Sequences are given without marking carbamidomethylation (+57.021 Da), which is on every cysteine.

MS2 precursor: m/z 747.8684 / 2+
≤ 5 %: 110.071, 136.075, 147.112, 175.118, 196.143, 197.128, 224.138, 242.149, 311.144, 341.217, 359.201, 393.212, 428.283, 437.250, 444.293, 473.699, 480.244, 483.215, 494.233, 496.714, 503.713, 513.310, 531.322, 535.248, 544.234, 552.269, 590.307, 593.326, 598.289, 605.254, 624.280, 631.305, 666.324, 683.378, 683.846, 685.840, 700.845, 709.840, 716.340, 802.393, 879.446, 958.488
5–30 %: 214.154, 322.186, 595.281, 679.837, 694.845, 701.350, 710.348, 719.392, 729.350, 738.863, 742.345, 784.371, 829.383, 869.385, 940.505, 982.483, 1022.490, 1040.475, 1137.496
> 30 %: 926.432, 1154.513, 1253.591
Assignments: 175.12 -> y1 | 322.19 -> y2 | 494.23 -> y4 | 595.28 -> y5 | 742.35 -> y6 | 829.38 -> y7 | 926.43 -> y8 | 1040.48 -> y9 | 1154.51 -> y10 | 1253.59 -> y11 | 242.15 -> b2 | 341.22 -> b3 | 1137.50 -> y10-NH3 | 224.14 -> b2-H2O | 437.25 -> b4-H2O | 214.15 -> a2 | 738.86 -> p-H2O^2 | 605.25 -> internal PSFTGD
Best match: QIVNNPSFTGDFR (0.99)
PTMs: none | Elemental formula: C66H99N19O21 | Calculated monoisotopic mass: 1493.7263 Da | Matched intensity: 68% | Bond coverage: 10 of 12 | Protein match: Arginine deiminase (PPAR00522_LOCUS5458, A0A7S0UQV8) | Residues whose order the peaks leave open: Q1-I2, G10-D11

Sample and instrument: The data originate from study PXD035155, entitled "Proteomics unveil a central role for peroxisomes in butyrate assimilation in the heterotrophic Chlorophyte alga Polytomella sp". The sample was prepared from Polytomella sp. SAG 198.80. Enzyme used for proteolysis: trypsin. Measurements were performed with Q Exactive HF as the instrument.